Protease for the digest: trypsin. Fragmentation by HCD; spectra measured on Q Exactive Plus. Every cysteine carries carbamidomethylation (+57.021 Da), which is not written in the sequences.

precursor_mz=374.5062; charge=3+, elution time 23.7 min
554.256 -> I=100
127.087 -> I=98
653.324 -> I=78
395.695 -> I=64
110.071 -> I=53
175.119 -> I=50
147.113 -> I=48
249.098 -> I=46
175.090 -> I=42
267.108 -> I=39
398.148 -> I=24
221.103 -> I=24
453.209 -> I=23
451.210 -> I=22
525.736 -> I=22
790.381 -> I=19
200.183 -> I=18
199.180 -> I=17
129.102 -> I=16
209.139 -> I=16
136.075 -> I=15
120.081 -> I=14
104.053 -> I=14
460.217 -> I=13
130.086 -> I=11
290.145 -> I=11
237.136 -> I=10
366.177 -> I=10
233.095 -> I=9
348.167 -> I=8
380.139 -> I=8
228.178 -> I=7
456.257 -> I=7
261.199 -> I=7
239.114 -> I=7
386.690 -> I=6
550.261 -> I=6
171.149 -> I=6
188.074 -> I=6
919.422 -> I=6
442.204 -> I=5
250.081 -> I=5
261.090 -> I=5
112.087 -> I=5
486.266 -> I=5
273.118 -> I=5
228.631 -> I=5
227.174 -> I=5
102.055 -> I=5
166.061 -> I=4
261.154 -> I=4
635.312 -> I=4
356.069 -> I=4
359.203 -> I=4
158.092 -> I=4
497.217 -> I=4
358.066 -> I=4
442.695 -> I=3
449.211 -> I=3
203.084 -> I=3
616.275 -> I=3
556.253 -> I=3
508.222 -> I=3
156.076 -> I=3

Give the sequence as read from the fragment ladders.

With m/z 374.5062 and charge 3+, the precursor has a neutral mass of 1120.497 Da.

The y-ion series, read from the C-terminus, with a start of 19.018 (water plus a proton):
y1 175.119: +156.101 = R
y2 290.145: +115.026 = D
y3 453.209: +163.064 = Y
y4 554.256: +101.047 = T
y5 653.324: +99.068 = V
y6 790.381: +137.057 = H
y7 919.422: +129.041 = E
Last y ion to whole peptide (MH+): 202.08 = a gap that may be A + M, or T + T (this step gives no order)

So far the sequence reads [gap 202.08]EHVTYDR, with masses in place of the unread parts.

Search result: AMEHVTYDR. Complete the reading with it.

AM weighs 202.078, for the gap of 202.08.
Whole peptide: calculated 1120.497 Da, measured 1120.497.

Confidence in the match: almost certain, 99%
Assigned peaks:
554.256 y4
653.324 y5
395.695 y6(2+)
110.071 imm H
175.119 y1
249.098 internal EH-H2O
175.090 a2
267.108 internal EH
398.148 internal MEH
453.209 y3
451.210 y7-H2O(2+)
525.736 y8(2+)
790.381 y6
209.139 internal HV-CO
136.075 imm Y
104.053 imm M
460.217 y7(2+)
290.145 y2
237.136 internal HV
366.177 internal EHV
233.095 internal ME-CO
348.167 internal EHV-H2O
380.139 internal MEH-H2O
239.114 internal EH-CO
386.690 y6-H2O(2+)
919.422 y7
261.090 internal ME
112.087 imm R-NH3
273.118 y2-NH3
102.055 imm E
635.312 y5-H2O
158.092 y1-NH3
497.217 internal MEHV
203.084 b2